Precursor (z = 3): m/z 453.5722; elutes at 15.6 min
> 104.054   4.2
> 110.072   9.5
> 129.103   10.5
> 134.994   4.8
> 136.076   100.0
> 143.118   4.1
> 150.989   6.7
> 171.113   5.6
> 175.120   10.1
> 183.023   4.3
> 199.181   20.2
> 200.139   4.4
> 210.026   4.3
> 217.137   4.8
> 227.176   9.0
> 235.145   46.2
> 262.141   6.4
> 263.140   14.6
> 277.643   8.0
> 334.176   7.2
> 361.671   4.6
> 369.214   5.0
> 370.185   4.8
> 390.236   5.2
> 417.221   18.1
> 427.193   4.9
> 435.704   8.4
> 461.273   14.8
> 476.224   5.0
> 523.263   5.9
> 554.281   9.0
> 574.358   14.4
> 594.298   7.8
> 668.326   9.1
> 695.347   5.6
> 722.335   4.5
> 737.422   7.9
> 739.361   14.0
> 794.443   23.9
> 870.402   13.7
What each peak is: 104.054 is imm. M | 110.072 is imm. H | 136.076 is imm. Y | 175.120 is y1 | 199.181 is internal LI-CO | 227.176 is internal LI | 235.145 is a2 | 263.140 is b2 | 277.643 is y6^2 | 361.671 is y8-NH3^2 | 370.185 is y8^2 | 417.221 is y5 | 427.193 is y9-NH3^2 | 435.704 is y9^2 | 554.281 is y6 | 668.326 is y7 | 722.335 is y8-NH3 | 739.361 is y8 | 870.402 is y9
Possible sequences:
1) YVLIMANHGGGAR, probability 0.99
Modifications: none
Theoretical neutral mass: 1357.6925 Da
Error: +1.7 ppm
Intensity explained: 66%
Bond coverage: 7 of 12
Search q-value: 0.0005
Measured neutral mass: 1357.695 Da
Residues the ladder does not order: Y1-V2, G9-A12

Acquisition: Digest: trypsin. MS/MS on Q Exactive HF, fragmentation by HCD.